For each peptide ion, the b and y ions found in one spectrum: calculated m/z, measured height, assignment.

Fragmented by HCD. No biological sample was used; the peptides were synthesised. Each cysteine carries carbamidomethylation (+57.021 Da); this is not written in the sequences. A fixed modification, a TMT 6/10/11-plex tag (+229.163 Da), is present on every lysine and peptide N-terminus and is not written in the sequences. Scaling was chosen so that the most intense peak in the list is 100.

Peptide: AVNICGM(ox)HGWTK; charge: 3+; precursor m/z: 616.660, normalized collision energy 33
1. 720.424:100 [y4]
2. 477.323:58 [y2]
3. 429.245:48 [y5++]
4. 663.403:46 [y3]
5. 376.276:33 [y1]
6. 593.289:30 [b9++]
7. 844.455:28 [b6]
8. 514.319:23 [b3]
9. 991.490:20 [b7]
10. 564.778:19 [b8++]
11. 627.403:19 [b4]
12. 857.483:19 [y5]
13. 787.433:13 [b5]
14. 400.276:9 [b2]
15. 301.207:8 [b1]
16. 531.274:4 [y7++]
17. 686.329:4 [b10++]

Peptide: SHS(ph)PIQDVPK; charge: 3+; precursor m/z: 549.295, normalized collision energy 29
1. 473.328:100 [y2]
2. 537.745:75 [b7++]
3. 480.231:20 [b6++]
4. 416.202:15 [b5++]
5. 587.279:15 [b8++]
6. 687.424:13 [y4]
7. 237.168:11 [y2++]
8. 572.397:10 [y3]
9. 815.482:9 [y5]
10. 376.276:6 [y1]
11. 831.396:5 [b5]
12. 454.261:4 [b2]
13. 311.133:2 [b3++]
14. 408.245:2 [y5++]
15. 513.313:2 [y7++]
16. 286.702:1 [y3++]
17. 621.260:1 [b3]

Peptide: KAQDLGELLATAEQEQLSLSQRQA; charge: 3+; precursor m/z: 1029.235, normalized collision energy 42
1. 600.853:100 [b7++]
2. 451.279:57 [b4++]
3. 657.395:38 [b8++]
4. 536.332:26 [b6++]
5. 901.551:12 [b4]
6. 507.821:11 [b5++]
7. 789.421:11 [y7]
8. 713.937:10 [b9++]
9. 1200.699:10 [b7]
10. 589.305:7 [y5]
11. 587.428:6 [b1]
12. 902.505:6 [y8]
13. 393.766:5 [b3++]
14. 1030.564:5 [y9]
15. 702.389:4 [y6]
16. 749.456:4 [b10++]
17. 1159.607:4 [y10]
18. 1287.665:4 [y11]
19. 374.215:3 [y3]
20. 786.524:3 [b3]
21. 1071.656:3 [b6]
22. 1313.783:3 [b8]
23. 1416.708:3 [y12]
24. 294.218:2 [b1++]
25. 329.736:2 [b2++]
26. 502.273:2 [y4]
27. 1014.635:2 [b5]
28. 1588.792:2 [y14]
29. 658.465:1 [b2]
30. 1426.867:1 [b9]
31. 1659.830:1 [y15]